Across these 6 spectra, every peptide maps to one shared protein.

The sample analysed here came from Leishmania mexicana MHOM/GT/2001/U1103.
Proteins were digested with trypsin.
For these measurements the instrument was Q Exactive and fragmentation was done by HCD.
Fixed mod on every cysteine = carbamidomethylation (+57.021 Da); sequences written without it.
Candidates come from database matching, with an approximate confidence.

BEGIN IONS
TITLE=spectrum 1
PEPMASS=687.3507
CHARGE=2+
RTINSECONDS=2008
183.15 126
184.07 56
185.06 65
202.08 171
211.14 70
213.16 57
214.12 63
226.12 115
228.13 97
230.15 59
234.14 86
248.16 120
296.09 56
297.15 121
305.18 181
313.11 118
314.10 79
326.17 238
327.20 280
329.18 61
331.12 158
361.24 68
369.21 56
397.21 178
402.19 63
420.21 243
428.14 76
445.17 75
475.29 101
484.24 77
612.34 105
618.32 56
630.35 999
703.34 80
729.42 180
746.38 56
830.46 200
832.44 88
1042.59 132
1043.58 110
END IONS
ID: NSENVTVPIDASK [99%]
Matched peaks:
234.14 y2+ +SK
305.18 y3+ +A
420.21 y4+ +D
630.35 y6+ +PI
729.42 y7+ +V
830.46 y8+ +T
1043.58 y10+ +NV
202.08 b2+ +NS
331.12 b3+ +E
445.17 b4+ +N
612.34 y6-H2O+
184.07 b2-H2O+
185.06 b2-NH3+
313.11 b3-H2O+
314.10 b3-NH3+
428.14 b4-NH3+
183.15 PI-CO internal
211.14 PI internal
214.12 NV internal
326.17 PID internal
397.21 PIDA internal
484.24 PIDAS internal

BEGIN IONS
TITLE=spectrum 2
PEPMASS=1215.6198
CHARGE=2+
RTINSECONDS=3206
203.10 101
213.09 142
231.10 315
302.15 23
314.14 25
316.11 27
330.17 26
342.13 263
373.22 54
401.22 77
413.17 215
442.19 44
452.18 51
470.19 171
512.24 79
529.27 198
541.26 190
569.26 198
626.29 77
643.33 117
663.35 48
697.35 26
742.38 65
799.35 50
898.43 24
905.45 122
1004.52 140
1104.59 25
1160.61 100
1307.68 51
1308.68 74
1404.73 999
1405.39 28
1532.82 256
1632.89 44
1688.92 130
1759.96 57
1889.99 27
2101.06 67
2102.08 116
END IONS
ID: TEVPDEAGVKPFGVVYVNPGAER [99%]
Matched peaks:
529.27 y5+
643.33 y6+ +N
742.38 y7+ +V
905.45 y8+ +Y
1004.52 y9+ +V
1160.61 y11+ +GV
1307.68 y12+ +F
1404.73 y13+ +P
1532.82 y14+ +K
1688.92 y16+ +GV
1759.96 y17+ +A
2101.06 y20+ +PDE
231.10 b2+ +TE
330.17 b3+ +V
799.35 b8+
512.24 y5-NH3+
626.29 y6-NH3+
213.09 b2-H2O+
203.10 a2+
302.15 PFG internal
316.11 DEA internal
342.13 PDE internal
373.22 KPF internal
401.22 PFGV internal
413.17 PDEA internal
470.19 PDEAG internal
569.26 PDEAGV internal
663.35 PFGVVY internal
1308.68 y12+ isotope
2102.08 y20+ isotope

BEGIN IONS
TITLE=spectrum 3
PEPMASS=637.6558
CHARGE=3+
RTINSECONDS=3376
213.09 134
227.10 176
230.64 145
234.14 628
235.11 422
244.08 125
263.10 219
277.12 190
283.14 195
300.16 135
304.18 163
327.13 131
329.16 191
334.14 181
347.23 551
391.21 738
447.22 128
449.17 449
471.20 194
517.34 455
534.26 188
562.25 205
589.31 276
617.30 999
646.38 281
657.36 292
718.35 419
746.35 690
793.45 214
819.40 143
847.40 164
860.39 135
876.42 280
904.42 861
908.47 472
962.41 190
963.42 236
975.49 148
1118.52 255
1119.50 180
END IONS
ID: RFSPEETGVDFEGIISK [99%]
Matched peaks:
234.14 y2+ +SK
347.23 y3+ +I
517.34 y5+ +GI
646.38 y6+ +E
793.45 y7+ +F
908.47 y8+ +D
304.18 b2+ +RF
391.21 b3+ +S
617.30 b5+ +PE
746.35 b6+ +E
847.40 b7+ +T
904.42 b8+ +G
1118.52 b10+ +VD
589.31 a5+
718.35 a6+
819.40 a7+
876.42 a8+
227.10 PE internal
235.11 FS internal
263.10 DF internal
277.12 FE internal
300.16 EGI internal
334.14 FEG internal
447.22 FEGI internal
449.17 DFEG internal

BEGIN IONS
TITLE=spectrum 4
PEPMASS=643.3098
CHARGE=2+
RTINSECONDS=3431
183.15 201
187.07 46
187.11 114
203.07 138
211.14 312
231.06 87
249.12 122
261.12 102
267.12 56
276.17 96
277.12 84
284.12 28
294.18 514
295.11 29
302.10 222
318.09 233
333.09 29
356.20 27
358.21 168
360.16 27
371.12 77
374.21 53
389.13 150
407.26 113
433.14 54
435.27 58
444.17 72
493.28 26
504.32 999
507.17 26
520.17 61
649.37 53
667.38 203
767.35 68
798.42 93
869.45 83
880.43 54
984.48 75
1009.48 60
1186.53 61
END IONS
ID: VSDDAMYPLFK [99%]
Matched peaks:
294.18 y2+ +FK
407.26 y3+ +L
504.32 y4+ +P
667.38 y5+ +Y
798.42 y6+ +M
869.45 y7+ +A
984.48 y8+ +D
187.11 b2+ +VS
276.17 y2-H2O+
284.12 b3-H2O+
183.15 PL-CO internal
187.07 DA internal
203.07 SD internal
211.14 PL internal
231.06 DD internal
261.12 YP internal
267.12 MY-CO internal
295.11 MY internal
302.10 DDA internal
358.21 PLF internal
374.21 YPL internal
389.13 SDDA internal
433.14 DDAM internal
Likely interfering peptide: FEELCGDLFR, charge 2, m/z 643.30; its peaks: b2+ 277.12, y3+ 435.27, y6+ 767.35, y7+ 880.43, y8+ 1009.48

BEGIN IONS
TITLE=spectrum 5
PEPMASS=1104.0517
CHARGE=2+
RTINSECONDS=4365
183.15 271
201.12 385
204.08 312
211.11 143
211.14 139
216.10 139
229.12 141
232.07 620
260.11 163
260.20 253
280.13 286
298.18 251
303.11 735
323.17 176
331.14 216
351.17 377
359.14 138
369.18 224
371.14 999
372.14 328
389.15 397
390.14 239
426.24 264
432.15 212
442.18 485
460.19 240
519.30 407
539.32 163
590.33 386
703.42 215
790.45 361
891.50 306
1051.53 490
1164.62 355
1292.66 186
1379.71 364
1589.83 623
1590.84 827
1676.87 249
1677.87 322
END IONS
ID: EVCAASPLSQLCTSLACVLK [99%]
Matched peaks:
260.20 y2+ +LK
519.30 y4+ +CV
590.33 y5+ +A
703.42 y6+ +L
790.45 y7+ +S
891.50 y8+ +T
1051.53 y9+ +C
1164.62 y10+ +L
1292.66 y11+ +Q
1379.71 y12+ +S
1589.83 y14+ +PL
1676.87 y15+ +S
229.12 b2+ +EV
389.15 b3+ +C
460.19 b4+ +A
211.11 b2-H2O+
371.14 b3-H2O+
442.18 b4-H2O+
201.12 a2+
183.15 PL-CO internal
204.08 CA-CO internal
211.14 PL internal
216.10 SQ internal
232.07 CA internal
260.11 VC internal
298.18 SPL internal
303.11 CAA internal
331.14 VCA internal
390.14 CAAS internal
426.24 PLSQ internal
539.32 PLSQL internal
1590.84 y14+ isotope
1677.87 y15+ isotope

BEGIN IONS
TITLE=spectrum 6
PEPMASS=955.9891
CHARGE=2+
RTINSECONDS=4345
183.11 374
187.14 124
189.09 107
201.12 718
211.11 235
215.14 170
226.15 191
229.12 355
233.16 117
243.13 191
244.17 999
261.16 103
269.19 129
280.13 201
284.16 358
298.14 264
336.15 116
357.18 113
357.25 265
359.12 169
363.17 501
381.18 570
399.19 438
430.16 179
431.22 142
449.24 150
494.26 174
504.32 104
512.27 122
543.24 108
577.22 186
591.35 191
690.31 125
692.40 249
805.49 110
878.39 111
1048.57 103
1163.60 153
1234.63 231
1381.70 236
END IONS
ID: EVSTLFADNEITSFLPK [99%]
Matched peaks:
244.17 y2+ +PK
357.25 y3+ +L
504.32 y4+ +F
591.35 y5+ +S
692.40 y6+ +T
805.49 y7+ +I
1048.57 y9+ +NE
1163.60 y10+ +D
1234.63 y11+ +A
1381.70 y12+ +F
229.12 b2+ +EV
226.15 y2-H2O+
211.11 b2-H2O+
298.14 b3-H2O+
399.19 b4-H2O+
512.27 b5-H2O+
201.12 a2+
187.14 TL-CO internal
189.09 ST internal
215.14 TL internal
233.16 LF-CO internal
243.13 EI internal
261.16 LF internal
336.15 TSF internal
357.18 NEI internal
359.12 DNE internal
430.16 ADNE internal
449.24 STLF internal

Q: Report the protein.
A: Paraflagellar rod component (LMXM_36_5870, E9AU22).

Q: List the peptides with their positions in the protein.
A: EVCAASPLSQLCTSLACVLK (250-269), RFSPEETGVDFEGIISK (270-286), EVSTLFADNEITSFLPK (397-413), TEVPDEAGVKPFGVVYVNPGAER (414-436), NSENVTVPIDASK (548-560), VSDDAMYPLFK (680-690).

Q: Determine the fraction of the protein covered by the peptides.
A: 101 of 795 residues covered (13%).